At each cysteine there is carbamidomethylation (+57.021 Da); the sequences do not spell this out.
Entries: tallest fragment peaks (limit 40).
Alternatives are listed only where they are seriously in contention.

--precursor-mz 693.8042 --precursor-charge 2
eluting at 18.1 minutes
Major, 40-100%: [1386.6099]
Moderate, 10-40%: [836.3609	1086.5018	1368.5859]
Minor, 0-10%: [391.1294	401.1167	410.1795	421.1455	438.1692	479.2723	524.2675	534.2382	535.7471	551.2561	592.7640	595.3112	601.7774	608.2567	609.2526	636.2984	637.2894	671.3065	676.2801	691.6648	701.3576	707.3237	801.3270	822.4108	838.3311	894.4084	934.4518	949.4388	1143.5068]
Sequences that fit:
#1 N[Deamidated]ANHIEVDCSAR [80%]
#2 NAN[Deamidated]HIEVDCSAR [15%]
The peaks do not settle the modification site.
Observed mass: 1385.594 Da
Peak labels (best match): 608.2567 is y5+, 707.3237 is y6+ +V, 836.3609 is y7+ +E, 949.4388 is y8+ +I, 1086.5018 is y9+ +H, 636.2984 is y11++ +AN, 438.1692 is b4+, 551.2561 is b5+ +I, 894.4084 is b8+ +EVD, 421.1455 is b4-NH3+, 534.2382 is b5-NH3+, 410.1795 is a4+, 1386.6099 is precursor+

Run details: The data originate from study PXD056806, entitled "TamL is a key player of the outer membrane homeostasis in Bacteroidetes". Species of origin: Flavobacterium johnsoniae. Sample details: medium: CYE medium. Digest: trypsin. MS/MS acquired on timsTOF Pro.